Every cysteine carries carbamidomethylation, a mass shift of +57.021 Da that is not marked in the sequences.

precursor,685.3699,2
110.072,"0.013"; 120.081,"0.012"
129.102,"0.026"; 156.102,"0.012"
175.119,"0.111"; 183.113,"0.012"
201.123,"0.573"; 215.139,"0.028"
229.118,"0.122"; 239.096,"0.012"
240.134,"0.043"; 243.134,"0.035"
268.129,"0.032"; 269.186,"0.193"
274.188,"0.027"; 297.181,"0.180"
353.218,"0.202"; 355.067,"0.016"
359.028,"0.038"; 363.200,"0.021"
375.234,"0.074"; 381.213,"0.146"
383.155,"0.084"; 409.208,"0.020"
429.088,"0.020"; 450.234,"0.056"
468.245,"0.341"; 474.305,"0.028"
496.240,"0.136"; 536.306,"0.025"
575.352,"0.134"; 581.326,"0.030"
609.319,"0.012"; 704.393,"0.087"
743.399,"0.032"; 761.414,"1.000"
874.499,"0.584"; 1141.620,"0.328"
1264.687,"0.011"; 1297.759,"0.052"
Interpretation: DIN[-17.0265]GLLGETVTVR
Confidence: more likely than not
Interpreted peaks: 761.414 [y7], 874.499 [y8], 201.123 [a2], 468.245 [a5], 1141.620 [y11], 381.213 [y7++], 496.240 [b5], 575.352 [y5], 229.118 [b2], 175.119 [y1], 704.393 [y6], 383.155 [b4], 375.234 [y3], 268.129 [int. IN[-17.0265]G], 743.399 [y7-H2O], 581.326 [a6], 474.305 [y4], 274.188 [y2], 609.319 [b6]

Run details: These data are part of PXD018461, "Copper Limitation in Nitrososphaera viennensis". The sample originates from Nitrososphaera viennensis EN76. Experimental condition: strain: EN76; material: cells; treatment: copper limitation (TETA chelator); time: 13 days; extract: TRIzol protein extract. Protease for the digest: trypsin. Analysis was carried out on Q Exactive Plus. Charge deconvolution was applied to those fragments whose charge was readable.